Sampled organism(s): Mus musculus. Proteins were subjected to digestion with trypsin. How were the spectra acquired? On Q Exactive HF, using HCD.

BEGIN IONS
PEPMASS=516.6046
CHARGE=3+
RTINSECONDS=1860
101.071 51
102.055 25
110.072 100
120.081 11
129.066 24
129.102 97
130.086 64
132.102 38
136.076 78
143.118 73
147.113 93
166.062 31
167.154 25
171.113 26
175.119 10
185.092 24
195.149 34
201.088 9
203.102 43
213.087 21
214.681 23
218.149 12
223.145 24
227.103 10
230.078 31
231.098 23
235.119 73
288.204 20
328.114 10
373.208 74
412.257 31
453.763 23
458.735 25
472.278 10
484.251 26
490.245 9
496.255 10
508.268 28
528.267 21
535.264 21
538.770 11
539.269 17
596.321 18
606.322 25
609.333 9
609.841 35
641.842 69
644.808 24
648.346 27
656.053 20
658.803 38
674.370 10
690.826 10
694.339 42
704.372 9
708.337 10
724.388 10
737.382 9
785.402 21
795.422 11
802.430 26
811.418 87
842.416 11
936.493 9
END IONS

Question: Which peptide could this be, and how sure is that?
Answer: PHATQLYQHVPEK (prob. 99%)

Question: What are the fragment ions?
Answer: 110.072 H immonium, 129.102 y1-H2O+, 147.113 y1+, 811.418 b7+, 136.076 Y immonium, 373.208 y3+, 235.119 b2+, 130.086 y1-NH3+, 101.071 Q immonium, 648.346 b6+, 484.251 y12+++, 102.055 E immonium, 535.264 b5+, 538.770 b9++, 472.278 y4+, 609.333 y5+